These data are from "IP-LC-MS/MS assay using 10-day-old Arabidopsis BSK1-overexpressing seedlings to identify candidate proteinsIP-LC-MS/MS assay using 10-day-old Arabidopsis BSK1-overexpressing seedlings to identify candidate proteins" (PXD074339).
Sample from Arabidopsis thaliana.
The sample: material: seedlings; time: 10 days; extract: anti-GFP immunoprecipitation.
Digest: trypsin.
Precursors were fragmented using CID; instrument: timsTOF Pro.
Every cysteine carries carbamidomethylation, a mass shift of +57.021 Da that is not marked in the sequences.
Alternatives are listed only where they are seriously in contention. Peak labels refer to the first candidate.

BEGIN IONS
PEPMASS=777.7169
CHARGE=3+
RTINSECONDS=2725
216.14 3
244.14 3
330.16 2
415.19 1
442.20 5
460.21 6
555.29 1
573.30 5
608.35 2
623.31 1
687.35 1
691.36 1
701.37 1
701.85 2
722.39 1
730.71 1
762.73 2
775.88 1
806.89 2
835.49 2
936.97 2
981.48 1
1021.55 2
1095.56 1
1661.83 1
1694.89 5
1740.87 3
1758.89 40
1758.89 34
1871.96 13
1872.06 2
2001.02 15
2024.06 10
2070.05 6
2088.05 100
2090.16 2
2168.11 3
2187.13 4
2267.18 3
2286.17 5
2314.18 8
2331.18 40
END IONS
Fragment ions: -
Proposed peptides: unidentified
Observed mass: 2330.129 Da